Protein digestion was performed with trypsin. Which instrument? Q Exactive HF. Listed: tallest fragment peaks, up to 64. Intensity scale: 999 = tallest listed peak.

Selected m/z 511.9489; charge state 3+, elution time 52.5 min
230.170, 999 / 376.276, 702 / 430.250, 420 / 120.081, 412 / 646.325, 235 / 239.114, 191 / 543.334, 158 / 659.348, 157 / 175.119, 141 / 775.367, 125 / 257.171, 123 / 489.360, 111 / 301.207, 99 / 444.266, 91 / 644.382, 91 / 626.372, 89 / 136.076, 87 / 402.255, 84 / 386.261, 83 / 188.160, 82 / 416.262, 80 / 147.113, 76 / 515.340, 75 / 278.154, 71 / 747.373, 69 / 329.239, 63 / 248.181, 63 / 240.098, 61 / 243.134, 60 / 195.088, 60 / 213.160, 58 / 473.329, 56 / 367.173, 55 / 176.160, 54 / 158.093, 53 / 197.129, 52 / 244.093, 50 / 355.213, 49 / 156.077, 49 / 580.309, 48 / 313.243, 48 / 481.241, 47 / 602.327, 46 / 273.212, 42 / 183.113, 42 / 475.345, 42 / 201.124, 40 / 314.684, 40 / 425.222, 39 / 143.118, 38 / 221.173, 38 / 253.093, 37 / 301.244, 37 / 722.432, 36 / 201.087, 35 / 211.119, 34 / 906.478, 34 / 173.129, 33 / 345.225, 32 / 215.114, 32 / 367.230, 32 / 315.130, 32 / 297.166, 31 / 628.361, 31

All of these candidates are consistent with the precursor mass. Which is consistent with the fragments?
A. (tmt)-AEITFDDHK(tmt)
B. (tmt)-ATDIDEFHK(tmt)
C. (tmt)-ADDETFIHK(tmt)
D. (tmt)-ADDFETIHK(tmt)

Option A, (tmt)-AEITFDDHK(tmt).

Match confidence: 0.99
Assigned peaks: 376.276 [y1], 257.171 [y2²⁺], 628.361 [y3], 314.684 [y3²⁺], 301.207 [b1], 430.250 [b2], 543.334 [b3], 644.382 [b4], 906.478 [b6], 626.372 [b4-H2O], 273.212 [a1], 402.255 [a2], 515.340 [a3], 120.081 [imm(F)], 230.170 [tag ion]